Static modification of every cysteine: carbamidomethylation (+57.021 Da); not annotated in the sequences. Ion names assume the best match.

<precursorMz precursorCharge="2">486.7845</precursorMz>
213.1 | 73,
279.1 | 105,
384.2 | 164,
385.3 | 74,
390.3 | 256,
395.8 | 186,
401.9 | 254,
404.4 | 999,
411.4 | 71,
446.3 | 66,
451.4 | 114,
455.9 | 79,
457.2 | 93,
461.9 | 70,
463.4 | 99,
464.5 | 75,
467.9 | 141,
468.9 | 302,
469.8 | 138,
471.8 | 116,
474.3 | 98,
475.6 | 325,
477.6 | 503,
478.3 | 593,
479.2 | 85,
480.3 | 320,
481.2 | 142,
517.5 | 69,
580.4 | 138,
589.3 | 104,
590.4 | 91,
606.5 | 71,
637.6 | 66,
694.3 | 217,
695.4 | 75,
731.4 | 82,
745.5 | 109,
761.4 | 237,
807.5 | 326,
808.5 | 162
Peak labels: y2 +LF 279.1, y5 +PVN 589.3, y6 +R 745.5, b3 +INR 384.2, b5 +PV 580.4, b6 +N 694.3, b7 +L 807.5, b7++ 404.4, p-H2O++ 477.6, b6 isotope 695.4, b7 isotope 808.5
Call: INRPVNLF
Confidence: 99%
Mods: none
Share of listed intensity explained: 40%
Bonds covered: 5 of 7
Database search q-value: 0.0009
Species: Ceratopteris richardii
Observed mass: 971.554 Da
Order not shown by the fragments: I1-N2, P4-V5

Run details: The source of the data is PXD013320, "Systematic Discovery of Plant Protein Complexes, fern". The biological source of the sample is Ceratopteris richardii. Experimental condition: run type: fraction series; material: frond extract; extract: native extract, size exclusion chromatography. Protein cleavage by trypsin. What were the spectra measured on? Orbitrap Fusion. Fragment masses are of low resolution, good to about 0.5 m/z.